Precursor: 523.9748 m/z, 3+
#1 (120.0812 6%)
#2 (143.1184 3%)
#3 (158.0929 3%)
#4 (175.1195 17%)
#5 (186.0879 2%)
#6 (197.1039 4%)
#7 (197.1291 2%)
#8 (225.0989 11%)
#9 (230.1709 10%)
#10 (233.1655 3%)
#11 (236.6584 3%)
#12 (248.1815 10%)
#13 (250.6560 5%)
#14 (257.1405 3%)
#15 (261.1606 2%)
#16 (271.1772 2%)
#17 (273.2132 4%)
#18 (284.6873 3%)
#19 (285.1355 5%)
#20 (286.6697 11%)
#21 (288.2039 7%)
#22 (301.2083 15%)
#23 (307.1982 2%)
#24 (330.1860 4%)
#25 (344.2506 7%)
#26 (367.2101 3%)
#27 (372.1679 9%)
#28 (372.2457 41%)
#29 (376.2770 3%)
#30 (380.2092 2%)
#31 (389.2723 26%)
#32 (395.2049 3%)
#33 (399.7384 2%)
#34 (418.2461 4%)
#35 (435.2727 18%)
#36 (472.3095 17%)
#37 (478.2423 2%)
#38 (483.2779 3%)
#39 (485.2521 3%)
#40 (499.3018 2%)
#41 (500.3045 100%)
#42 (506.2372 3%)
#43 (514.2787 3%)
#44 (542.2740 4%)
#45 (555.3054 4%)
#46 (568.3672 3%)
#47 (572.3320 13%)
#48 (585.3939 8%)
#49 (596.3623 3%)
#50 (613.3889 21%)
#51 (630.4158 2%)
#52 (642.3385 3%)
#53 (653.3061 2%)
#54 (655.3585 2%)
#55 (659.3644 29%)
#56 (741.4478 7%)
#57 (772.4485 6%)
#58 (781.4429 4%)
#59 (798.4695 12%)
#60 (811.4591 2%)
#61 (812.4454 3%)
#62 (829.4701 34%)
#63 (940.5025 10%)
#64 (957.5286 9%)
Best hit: [TMT6plex]-AAQLQGLSHFLR - confident, 99%
Bond coverage: 11 of 11
Source protein: Aldehyde dehydrogenase family 3 member B1 (Aldh3b1, Q80VQ0)
Species: Mus musculus
Stretches of unproven order: none
Assigned peaks: [(175.1195, "y1"), (288.2039, "y2"), (435.2727, "y3"), (572.3320, "y4"), (286.6697, "y4²⁺"), (659.3644, "y5"), (330.1860, "y5²⁺"), (772.4485, "y6"), (829.4701, "y7"), (957.5286, "y8"), (301.2083, "b1"), (372.2457, "b2"), (500.3045, "b3"), (613.3889, "b4"), (741.4478, "b5"), (798.4695, "b6"), (158.0929, "y1-NH3"), (271.1772, "y2-NH3"), (418.2461, "y3-NH3"), (555.3054, "y4-NH3"), (642.3385, "y5-NH3"), (811.4591, "y7-H2O"), (812.4454, "y7-NH3"), (940.5025, "y8-NH3"), (483.2779, "b3-NH3"), (596.3623, "b4-NH3"), (781.4429, "b6-NH3"), (273.2132, "a1"), (344.2506, "a2"), (472.3095, "a3"), (585.3939, "a4"), (186.0879, "internal QG"), (197.1039, "internal SH-CO"), (225.0989, "internal SH"), (233.1655, "internal FL-CO"), (257.1405, "internal HF-CO"), (261.1606, "internal FL"), (285.1355, "internal HF"), (372.1679, "internal SHF"), (395.2049, "internal GLSH"), (485.2521, "internal LSHF"), (120.0812, "imm F"), (230.1709, "tag ion")]

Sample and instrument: Sampled organism(s): Mus musculus. Recorded for this sample: material: spinal cord, Triton X-100 insoluble fraction; extract: 0.5% Triton X-100 insoluble fraction. Digestion was done with trypsin. The instrument used was Orbitrap Fusion Lumos.